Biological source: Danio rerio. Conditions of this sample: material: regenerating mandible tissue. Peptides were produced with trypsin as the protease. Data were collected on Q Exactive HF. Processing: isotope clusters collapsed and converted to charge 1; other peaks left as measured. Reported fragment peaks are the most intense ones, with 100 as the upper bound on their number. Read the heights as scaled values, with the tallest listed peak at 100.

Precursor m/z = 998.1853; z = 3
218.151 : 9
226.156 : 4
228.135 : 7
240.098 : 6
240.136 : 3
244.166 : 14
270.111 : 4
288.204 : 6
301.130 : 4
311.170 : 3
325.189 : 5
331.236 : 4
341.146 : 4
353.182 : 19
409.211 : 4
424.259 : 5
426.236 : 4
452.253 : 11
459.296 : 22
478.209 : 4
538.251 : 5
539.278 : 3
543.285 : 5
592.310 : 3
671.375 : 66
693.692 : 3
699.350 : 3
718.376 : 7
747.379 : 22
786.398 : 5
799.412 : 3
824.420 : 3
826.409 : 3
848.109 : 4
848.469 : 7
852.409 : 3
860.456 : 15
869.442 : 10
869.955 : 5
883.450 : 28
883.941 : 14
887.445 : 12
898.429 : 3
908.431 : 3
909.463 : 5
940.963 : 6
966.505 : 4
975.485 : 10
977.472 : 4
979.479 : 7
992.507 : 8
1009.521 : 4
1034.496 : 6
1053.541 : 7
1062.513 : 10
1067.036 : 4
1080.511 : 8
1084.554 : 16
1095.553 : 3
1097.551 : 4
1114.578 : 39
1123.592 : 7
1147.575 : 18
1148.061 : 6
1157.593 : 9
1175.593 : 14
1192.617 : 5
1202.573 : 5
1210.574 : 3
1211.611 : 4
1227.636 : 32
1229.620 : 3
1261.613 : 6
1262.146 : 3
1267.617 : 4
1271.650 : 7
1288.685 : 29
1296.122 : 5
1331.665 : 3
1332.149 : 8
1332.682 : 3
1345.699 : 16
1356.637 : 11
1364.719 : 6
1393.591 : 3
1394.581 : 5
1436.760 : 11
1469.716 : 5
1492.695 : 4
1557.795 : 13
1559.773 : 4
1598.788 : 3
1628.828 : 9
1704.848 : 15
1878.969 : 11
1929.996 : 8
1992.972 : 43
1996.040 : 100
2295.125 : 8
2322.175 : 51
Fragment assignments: 671.38 -> y7+ | 2322.18 -> b22+ | 1114.58 -> y11+ | 1227.64 -> y12+ | 1288.69 -> b12+ | 883.45 -> b17++ | 459.30 -> y5+ | 747.38 -> b7+ | 353.18 -> b3+ | 1345.70 -> b13+ | 860.46 -> b8+ | 1704.85 -> y17+ | 1175.59 -> b11+ | 1557.80 -> b15+ | 887.45 -> y9+ | 452.25 -> b4+ | 1878.97 -> b18+ | 869.44 -> y9-H2O+ | 1062.51 -> b10+ | 975.49 -> b9+ | 1157.59 -> b11-H2O+ | 218.15 -> y2+ | 1628.83 -> b16+ | 992.51 -> precursor-NH3+++ | 718.38 -> y14++ | 1123.59 -> y22++ | 1271.65 -> b12-NH3+ | 1053.54 -> b20++ | 228.14 -> int(IN) | 1364.72 -> y13+ | 240.10 -> b2+ | 325.19 -> a3+ | 909.46 -> y18++ | 786.40 -> y8+ | 1296.12 -> b25++ | 1067.04 -> y21++ | 1009.52 -> y20++ | 1097.55 -> y11-NH3+ | 331.24 -> y3+ | 341.15 -> int(GPDA) | 1267.62 -> b24++ | 824.42 -> y16++ | 1262.15 -> y25-H2O++ | 1331.67 -> b26++ | 539.28 -> b5+ | 1095.55 -> b21-NH3++ | 592.31 -> b6-H2O+
Proposed peptide: (pyro)-QQLVSAHLDSLLGPDAHINLTDPDGALAK
How sure: 99%
Molecular formula: C131H210N36O44 | Precursor mass error: +1.3 ppm | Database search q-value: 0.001 | Protein match: Dynactin subunit 2 (dctn2, Q7T3H1) | Taxon: Danio rerio | Observed mass: 2991.534 Da | Order taken from the database: Q1-Q2, A6-H7, P14-D15, N19-L20, P23-D24, A28-K29